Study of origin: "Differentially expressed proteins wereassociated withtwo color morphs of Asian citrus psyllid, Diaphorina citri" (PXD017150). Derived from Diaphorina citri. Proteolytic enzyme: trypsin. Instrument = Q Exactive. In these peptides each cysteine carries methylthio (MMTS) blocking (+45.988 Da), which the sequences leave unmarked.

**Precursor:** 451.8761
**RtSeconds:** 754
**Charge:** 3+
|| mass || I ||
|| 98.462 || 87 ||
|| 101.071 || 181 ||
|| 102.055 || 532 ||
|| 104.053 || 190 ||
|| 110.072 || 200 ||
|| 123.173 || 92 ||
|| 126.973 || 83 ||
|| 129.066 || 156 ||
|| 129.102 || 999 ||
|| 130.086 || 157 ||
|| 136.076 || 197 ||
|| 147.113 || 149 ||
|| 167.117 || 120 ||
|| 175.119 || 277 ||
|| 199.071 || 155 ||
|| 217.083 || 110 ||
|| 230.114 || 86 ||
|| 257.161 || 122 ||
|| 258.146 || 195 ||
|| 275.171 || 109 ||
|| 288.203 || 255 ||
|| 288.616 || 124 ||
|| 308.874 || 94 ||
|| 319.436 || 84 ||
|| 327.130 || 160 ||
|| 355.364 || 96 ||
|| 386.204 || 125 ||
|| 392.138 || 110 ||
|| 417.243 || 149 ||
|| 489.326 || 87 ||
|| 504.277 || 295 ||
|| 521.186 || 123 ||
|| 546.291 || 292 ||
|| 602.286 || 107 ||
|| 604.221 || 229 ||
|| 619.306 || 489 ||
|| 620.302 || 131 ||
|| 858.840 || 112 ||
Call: KCNETLDTQQK
How sure: very strong, 99%
Competing matches: -
PTMs: only the fixed ones
Molecular formula: C53H92N16O21S2
Calculated mass: 1352.6064 Da
Share of listed intensity explained: 54%
Bond coverage: 6 of 10
Order taken from the database: K1-N3, T5-L6, T8-Q9
Interpreted peaks:
| m/z | ion |
|---|---|
| 101.071 | imm Q |
| 102.055 | imm E |
| 129.102 | y1-H2O |
| 130.086 | y1-NH3 |
| 147.113 | y1 |
| 257.161 | y2-H2O |
| 258.146 | y2-NH3 |
| 275.171 | y2 |
| 386.204 | y3-NH3 |
| 392.138 | b3 |
| 504.277 | y4 |
| 521.186 | b4 |
| 602.286 | y5-NH3 |
| 604.221 | b5-H2O |
| 619.306 | y5 |